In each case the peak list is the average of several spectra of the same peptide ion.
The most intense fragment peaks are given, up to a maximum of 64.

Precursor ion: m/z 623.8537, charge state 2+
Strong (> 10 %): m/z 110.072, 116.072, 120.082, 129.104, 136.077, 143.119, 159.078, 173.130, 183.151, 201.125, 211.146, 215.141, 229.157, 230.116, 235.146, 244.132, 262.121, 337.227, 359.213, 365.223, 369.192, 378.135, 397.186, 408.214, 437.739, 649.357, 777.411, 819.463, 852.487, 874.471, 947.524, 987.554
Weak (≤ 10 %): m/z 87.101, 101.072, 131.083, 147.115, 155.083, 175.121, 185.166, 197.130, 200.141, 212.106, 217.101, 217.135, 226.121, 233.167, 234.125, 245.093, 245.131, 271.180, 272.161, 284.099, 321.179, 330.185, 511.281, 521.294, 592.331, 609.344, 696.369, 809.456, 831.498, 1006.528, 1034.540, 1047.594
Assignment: SLVGAGIGALSSSK, 99%
Theoretical neutral mass: 1245.6929 Da; Share of listed intensity explained: 18%; Bond coverage: 9 of 13; Protein: Probable lipoprotein YiaD (yiaD, P37665); Position in protein: 43-56; Residues whose order the peaks leave open: S1-L2, G4-A5, G6-I7
Peak assignments:
- y1-H2O, 129.104
- y1, 147.115
- a2, 173.130
- b2, 201.125
- y3, 321.179
- y4, 408.214
- y5, 521.294
- y6, 592.331
- y7, 649.357
- y9, 819.463
- y11, 947.524

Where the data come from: Taxon: Escherichia coli. MS/MS fragmentation: HCD.